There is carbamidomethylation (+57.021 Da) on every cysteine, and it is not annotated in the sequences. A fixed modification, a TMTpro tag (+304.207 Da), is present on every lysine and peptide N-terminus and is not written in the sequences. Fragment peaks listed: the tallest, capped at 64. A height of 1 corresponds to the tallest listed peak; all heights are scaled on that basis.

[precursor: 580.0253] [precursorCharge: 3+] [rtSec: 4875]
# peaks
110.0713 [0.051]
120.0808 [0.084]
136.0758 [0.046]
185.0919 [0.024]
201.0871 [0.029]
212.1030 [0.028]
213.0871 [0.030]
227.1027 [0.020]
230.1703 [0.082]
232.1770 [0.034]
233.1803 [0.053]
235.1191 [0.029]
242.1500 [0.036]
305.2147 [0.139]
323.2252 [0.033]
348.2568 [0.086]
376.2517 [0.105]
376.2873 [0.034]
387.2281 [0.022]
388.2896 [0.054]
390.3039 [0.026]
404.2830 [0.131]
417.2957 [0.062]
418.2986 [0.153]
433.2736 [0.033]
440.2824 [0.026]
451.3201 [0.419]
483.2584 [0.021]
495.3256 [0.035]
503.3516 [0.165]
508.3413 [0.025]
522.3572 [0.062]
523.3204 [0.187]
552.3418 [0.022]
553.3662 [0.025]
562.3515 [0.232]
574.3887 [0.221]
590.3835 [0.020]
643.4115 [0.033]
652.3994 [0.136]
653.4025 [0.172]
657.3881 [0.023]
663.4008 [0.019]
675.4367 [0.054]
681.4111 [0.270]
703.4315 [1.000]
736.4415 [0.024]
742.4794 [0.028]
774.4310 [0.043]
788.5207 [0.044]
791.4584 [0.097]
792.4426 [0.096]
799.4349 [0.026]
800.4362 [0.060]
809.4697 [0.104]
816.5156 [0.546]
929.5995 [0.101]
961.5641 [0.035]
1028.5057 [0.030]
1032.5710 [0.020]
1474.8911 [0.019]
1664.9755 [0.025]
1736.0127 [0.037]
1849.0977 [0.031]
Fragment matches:
451.3201: y1 +K
681.4111: y3 +TE
809.4697: y4 +Q
404.2830: b1 +V
503.3516: b2 +V
574.3887: b3 +A
703.4315: b4 +E
816.5156: b5 +L
929.5995: b6 +L
562.3515: y2-H2O
663.4008: y3-H2O
791.4584: y4-H2O
792.4426: y4-NH3
376.2873: a1
675.4367: a4
788.5207: a5
201.0871: int. AE
242.1500: int. LQ
305.2147: tag ion
Suggested sequence: VVAELLQTEK (very high)
Elemental formula: C66[13C]14H138N14[15N]4O23
Monoisotopic mass: 1737.0533 Da
Precursor mass error: +0.4 ppm
Share of listed intensity explained: 63%
Cleavages seen: 8 of 9
Neutral mass: 1737.054 Da
Order taken from the database: T8-E9

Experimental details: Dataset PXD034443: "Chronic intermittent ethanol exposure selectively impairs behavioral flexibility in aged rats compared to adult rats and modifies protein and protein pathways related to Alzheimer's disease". In terms of species, the sample is from Rattus norvegicus. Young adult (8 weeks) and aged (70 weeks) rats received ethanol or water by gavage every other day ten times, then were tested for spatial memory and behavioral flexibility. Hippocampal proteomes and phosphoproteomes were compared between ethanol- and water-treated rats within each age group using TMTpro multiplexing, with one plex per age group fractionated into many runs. Digestion: trypsin. Data were collected on Q Exactive HF.